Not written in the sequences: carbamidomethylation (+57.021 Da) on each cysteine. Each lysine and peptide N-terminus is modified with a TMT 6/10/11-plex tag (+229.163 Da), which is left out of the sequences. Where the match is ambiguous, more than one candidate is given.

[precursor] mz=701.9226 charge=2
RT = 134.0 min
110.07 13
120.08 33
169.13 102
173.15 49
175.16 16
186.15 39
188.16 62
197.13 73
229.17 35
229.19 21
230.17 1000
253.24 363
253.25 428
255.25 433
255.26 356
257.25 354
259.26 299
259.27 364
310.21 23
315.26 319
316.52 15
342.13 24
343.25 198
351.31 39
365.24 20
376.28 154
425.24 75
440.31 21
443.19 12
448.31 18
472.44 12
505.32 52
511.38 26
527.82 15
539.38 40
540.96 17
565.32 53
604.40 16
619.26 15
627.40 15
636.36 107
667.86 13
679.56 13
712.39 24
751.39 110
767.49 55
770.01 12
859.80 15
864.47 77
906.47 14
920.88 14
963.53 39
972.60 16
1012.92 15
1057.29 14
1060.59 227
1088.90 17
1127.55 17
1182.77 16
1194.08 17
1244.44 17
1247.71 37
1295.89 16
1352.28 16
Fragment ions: 376.28 [y1], 505.32 [y2], 636.36 [y3], 751.39 [y4], 864.47 [y5], 963.53 [y6], 1060.59 [y7], 343.25 [b1], 440.31 [b2], 539.38 [b3], 767.49 [b5], 315.26 [a1], 511.38 [a3], 310.21 [int(PVI)], 425.24 [int(PVID)], 230.17 [tag ion]
Assignment: LPVIDMEK
Estimated probability: 99%
Molecular formula: C58[13C]8H113N11[15N]2O17S | Calculated mass: 1401.8307 Da | Error: -0.1 ppm | Explained intensity: 41% | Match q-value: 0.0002 | Protein's organism: Mytilus galloprovincialis | Measured neutral mass: 1401.831 Da

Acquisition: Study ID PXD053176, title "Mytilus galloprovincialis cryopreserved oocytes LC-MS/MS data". The biological material was derived from Mytilus galloprovincialis. Recorded for this sample: material: oocytes; multiplexed conditions: seawater control, DMSO 1.5 M, ethylene glycol 1.5 M, each cryoprotectant with flash freezing or monitored slow freezing; fraction: 6. Protease used: trypsin. Instrument | LTQ Orbitrap Elite.